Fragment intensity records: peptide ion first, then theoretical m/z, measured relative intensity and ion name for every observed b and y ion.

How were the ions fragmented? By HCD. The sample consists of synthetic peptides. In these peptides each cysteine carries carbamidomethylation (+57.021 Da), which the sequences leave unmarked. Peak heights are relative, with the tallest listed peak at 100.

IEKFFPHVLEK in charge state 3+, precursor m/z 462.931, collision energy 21
147.1128 11 y1
243.1339 31 b2
276.1554 2 y2
361.7134 9 y6²⁺
389.2395 9 y3
435.2476 4 y7²⁺
450.2423 13 b7²⁺
488.3079 15 y4
499.7766 11 b8²⁺
508.7818 17 y8²⁺
518.2973 1 b4
556.3186 6 b9²⁺
572.8293 100 y9²⁺
620.8398 24 b10²⁺
625.3668 6 y5
637.3506 43 y10²⁺
665.3657 4 b5
722.4196 23 y6
869.4880 11 y7
998.5458 6 b8
1016.5564 12 y8

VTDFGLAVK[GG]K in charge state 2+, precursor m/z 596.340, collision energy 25
147.1128 12 y1
201.1234 45 b2
316.1503 33 b3
389.2507 27 y2
438.7687 8 y7²⁺
463.2187 10 b4
488.3191 26 y3
496.2822 18 y8²⁺
520.2402 10 b5
546.8060 33 y9²⁺
559.3562 63 y4
633.3243 12 b6
672.4403 24 y5
704.3614 12 b7
729.4617 89 y6
803.4298 8 b8
876.5302 46 y7
991.5571 100 y8
1045.5676 10 b9
1092.6047 24 y9

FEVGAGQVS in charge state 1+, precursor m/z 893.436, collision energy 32
106.0499 6 y1
205.1183 9 y2
277.1183 100 b2
333.1768 3 y3
376.1867 33 b3
390.1983 4 y4
433.2082 20 b4
504.2453 26 b5
518.2569 6 y6
561.2667 17 b6
617.3253 15 y7
689.3253 35 b7
788.3937 13 b8

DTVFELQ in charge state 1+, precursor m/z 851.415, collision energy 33
147.0764 53 y1
217.0819 44 b2
260.1605 37 y2
316.1503 100 b3
389.2031 2 y3
463.2187 49 b4
592.2613 44 b5
705.3454 12 b6